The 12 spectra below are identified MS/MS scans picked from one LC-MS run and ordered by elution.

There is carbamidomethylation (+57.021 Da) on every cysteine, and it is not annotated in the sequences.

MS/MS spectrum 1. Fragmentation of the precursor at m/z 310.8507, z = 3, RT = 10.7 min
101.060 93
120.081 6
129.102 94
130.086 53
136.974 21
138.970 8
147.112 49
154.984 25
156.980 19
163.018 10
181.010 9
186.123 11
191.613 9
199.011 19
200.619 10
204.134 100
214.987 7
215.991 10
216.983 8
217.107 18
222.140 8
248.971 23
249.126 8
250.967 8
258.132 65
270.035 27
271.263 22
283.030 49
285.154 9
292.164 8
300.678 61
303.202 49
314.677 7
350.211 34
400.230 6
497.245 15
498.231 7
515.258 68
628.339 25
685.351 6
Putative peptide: RKDDIVGK, probability 0.99
Error: +0.9 ppm
Bond coverage: 5 of 7
Fragment matches:
- y(2), 204.134
- y(1)-H2O, 129.102
- b(4), 515.258
- b(4) 2+, 258.132
- y(1)-NH3, 130.086
- y(3), 303.202
- y(1), 147.112
- b(5), 628.339
- b(4)-H2O, 497.245
- y(2)-H2O, 186.123
- b(3) 2+, 200.619
- b(3)-H2O 2+, 191.613
- b(4)-H2O 2+, 249.126
- b(5) 2+, 314.677
- b(4)-NH3, 498.231
- b(3), 400.230

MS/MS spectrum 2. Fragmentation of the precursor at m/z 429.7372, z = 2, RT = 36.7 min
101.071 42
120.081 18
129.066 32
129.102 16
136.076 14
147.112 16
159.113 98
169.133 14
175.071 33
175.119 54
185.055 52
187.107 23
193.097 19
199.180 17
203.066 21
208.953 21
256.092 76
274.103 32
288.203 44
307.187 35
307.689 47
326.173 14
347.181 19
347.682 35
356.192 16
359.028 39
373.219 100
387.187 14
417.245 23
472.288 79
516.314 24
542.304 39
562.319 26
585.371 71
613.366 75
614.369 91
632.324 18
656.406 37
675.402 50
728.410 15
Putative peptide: DSALVPTR, probability 0.99
Error: -1.0 ppm
Bond coverage: 5 of 7
Fragment matches:
- y(3), 373.219
- y(4), 472.288
- b(3)-H2O, 256.092
- y(5), 585.371
- y(1), 175.119
- b(2)-H2O, 185.055
- y(6), 656.406
- a(2), 175.071
- b(3), 274.103
- b(2), 203.066
- y(3)-NH3, 356.192
- b(4), 387.187

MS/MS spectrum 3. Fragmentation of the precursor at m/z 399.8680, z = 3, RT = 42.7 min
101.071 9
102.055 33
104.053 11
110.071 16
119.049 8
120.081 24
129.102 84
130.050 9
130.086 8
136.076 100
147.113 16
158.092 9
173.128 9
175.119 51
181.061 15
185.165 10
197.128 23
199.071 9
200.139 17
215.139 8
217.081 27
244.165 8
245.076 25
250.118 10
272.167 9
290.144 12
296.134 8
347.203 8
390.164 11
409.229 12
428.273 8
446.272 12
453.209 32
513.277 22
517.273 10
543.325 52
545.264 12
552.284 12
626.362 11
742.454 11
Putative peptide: KQPYEVYDR, probability 0.99
Error: -0.3 ppm
Bond coverage: 5 of 8
Fragment matches:
- immonium Y, 136.076
- y(1), 175.119
- immonium E, 102.055
- y(3), 453.209
- b(2)-H2O 2+, 120.081
- y(4), 552.284
- y(2), 290.144
- internal PYE, 390.164
- b(4), 517.273
- immonium Q, 101.071
- y(1)-NH3, 158.092

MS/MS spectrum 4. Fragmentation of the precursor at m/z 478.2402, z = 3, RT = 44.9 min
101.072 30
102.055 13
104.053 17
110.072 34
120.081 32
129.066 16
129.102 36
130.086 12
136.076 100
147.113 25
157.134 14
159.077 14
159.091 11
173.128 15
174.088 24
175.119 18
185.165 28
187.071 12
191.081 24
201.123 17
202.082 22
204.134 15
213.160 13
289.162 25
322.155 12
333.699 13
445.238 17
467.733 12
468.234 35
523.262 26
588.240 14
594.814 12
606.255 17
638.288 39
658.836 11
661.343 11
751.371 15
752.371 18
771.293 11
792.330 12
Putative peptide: VLDPQSGQYGPSGK, probability 0.90
Error: -0.4 ppm
Bond coverage: 4 of 13
Fragment matches:
- immonium Y, 136.076
- y(1)-H2O, 129.102
- immonium Q, 101.072
- a(2), 185.165
- y(1), 147.113
- y(5), 445.238
- y(2), 204.134
- b(2), 213.160
- y(1)-NH3, 130.086

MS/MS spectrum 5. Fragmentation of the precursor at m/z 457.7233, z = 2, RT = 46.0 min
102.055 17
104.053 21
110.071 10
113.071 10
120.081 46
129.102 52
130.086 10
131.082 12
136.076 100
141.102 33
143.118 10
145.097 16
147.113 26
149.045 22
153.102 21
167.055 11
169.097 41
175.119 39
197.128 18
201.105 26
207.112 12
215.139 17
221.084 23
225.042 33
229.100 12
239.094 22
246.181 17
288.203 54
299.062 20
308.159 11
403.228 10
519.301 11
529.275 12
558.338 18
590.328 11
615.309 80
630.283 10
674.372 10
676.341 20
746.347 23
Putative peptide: APMPDDLR, probability 0.99
Error: -0.8 ppm
Bond coverage: 5 of 7
Fragment matches:
- y(5), 615.309
- y(2), 288.203
- b(2), 169.097
- y(1), 175.119
- a(2), 141.102
- y(6), 746.347
- immonium M, 104.053
- y(5) 2+, 308.159
- y(3), 403.228

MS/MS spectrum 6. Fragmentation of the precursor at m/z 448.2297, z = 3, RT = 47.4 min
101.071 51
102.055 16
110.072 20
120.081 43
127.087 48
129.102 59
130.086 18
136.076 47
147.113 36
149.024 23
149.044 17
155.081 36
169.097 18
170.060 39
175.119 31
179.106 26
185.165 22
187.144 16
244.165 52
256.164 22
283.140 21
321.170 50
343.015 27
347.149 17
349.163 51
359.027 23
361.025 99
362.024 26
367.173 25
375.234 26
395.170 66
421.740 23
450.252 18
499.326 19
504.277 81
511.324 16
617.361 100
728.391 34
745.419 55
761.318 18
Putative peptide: NDRYPDAPAVPK, probability 0.90
Error: -0.3 ppm
Bond coverage: 4 of 11
Fragment matches:
- y(1)-H2O, 129.102
- y(2), 244.165
- immonium Y, 136.076
- y(1), 147.113
- y(5) 2+, 256.164
- b(6), 761.318
- y(1)-NH3, 130.086
- y(5), 511.324

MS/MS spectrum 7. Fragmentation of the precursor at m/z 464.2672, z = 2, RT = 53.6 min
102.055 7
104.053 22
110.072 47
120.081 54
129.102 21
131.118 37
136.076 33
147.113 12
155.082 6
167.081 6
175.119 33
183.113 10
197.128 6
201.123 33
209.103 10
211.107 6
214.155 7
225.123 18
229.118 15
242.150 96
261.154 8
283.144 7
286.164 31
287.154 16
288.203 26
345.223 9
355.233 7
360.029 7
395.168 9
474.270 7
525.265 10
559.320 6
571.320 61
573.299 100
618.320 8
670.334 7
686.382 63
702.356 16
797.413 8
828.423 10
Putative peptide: LQLPATER, probability 0.90
Error: +1.4 ppm
Bond coverage: 3 of 7
Fragment matches:
- y(5), 573.299
- b(2), 242.150
- y(6), 686.382
- y(1), 175.119
- b(2)-NH3, 225.123
- y(5) 2+, 287.154
- y(7)-NH3, 797.413
- a(2), 214.155
- b(3), 355.233
- immonium E, 102.055

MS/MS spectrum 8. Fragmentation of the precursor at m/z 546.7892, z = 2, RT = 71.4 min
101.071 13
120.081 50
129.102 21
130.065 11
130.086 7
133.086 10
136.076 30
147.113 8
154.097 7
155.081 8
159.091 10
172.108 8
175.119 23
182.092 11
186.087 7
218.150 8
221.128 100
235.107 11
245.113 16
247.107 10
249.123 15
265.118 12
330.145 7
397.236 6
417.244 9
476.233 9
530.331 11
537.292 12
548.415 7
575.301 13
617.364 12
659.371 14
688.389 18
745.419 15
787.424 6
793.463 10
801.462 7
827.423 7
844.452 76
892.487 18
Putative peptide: TFGQEIIER, probability 0.99
Error: +2.5 ppm
Bond coverage: 6 of 8
Fragment matches:
- a(2), 221.128
- y(7), 844.452
- immonium F, 120.081
- y(1), 175.119
- b(2), 249.123
- y(5), 659.371
- immonium Q, 101.071
- y(4), 530.331
- y(3), 417.244
- internal GQ, 186.087
- y(7)-NH3, 827.423
- y(6), 787.424

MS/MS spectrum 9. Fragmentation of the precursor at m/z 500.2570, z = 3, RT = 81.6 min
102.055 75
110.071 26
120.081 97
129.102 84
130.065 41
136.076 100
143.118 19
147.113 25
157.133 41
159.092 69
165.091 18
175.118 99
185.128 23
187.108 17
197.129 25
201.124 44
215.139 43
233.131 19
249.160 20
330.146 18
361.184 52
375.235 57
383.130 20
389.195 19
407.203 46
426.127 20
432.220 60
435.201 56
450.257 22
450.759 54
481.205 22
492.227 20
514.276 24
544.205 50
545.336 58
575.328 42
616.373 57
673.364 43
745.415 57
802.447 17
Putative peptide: MPEGEPIEAGIVTR, probability 0.90
Error: -0.4 ppm
Bond coverage: 6 of 13
Fragment matches:
- y(1), 175.118
- immonium E, 102.055
- y(5), 545.336
- y(6), 616.373
- y(7), 745.415
- y(3), 375.235
- b(5), 544.205
- a(3), 330.146

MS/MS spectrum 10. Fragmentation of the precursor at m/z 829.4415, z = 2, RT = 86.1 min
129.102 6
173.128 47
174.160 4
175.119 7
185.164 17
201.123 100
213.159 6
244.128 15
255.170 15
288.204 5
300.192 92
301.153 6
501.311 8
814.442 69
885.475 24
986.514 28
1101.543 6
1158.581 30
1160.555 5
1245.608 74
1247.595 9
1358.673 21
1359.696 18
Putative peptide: SIVISGDTAPSENLVR, probability 0.99
Error: +0.1 ppm
Bond coverage: 10 of 15
Fragment matches:
- b(2), 201.123
- b(3), 300.192
- y(12), 1245.608
- y(7), 814.442
- a(2), 173.128
- y(11), 1158.581
- y(9), 986.514
- y(8), 885.475
- y(13), 1358.673
- internal IV-CO, 185.164
- y(4), 501.311
- y(1), 175.119
- y(10), 1101.543
- internal IV, 213.159

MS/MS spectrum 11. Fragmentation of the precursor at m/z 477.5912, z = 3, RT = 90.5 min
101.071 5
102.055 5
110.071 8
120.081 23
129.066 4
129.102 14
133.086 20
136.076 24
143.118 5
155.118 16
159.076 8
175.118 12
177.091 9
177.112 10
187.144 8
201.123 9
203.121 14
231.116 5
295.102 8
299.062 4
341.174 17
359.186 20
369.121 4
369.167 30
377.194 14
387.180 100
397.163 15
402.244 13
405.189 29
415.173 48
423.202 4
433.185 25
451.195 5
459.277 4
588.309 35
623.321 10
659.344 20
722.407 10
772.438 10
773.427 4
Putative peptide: ASTTVAQLAGELNR, probability 0.90
Error: -0.5 ppm
Bond coverage: 5 of 13
Fragment matches:
- y(5), 588.309
- b(7), 659.344
- y(3), 402.244
- y(1), 175.118
- y(7), 772.438
- b(2), 159.076
- immonium Q, 101.071
- immonium E, 102.055

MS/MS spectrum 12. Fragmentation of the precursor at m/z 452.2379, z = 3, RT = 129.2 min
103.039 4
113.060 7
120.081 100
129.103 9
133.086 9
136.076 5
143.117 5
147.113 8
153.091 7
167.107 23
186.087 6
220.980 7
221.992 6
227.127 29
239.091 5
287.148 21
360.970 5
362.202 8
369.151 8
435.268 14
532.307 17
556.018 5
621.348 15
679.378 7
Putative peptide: ANLETFFGLTNK, probability 0.90
Error: -0.7 ppm
Bond coverage: 5 of 11
Fragment matches:
- immonium F, 120.081
- y(5), 532.307
- y(1)-H2O, 129.103
- y(3), 362.202
- y(1), 147.113
- y(6), 679.378
- b(2), 186.087

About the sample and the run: Peptides were produced with trypsin as the protease. MS instrument: Q Exactive HF | fragmentation: HCD.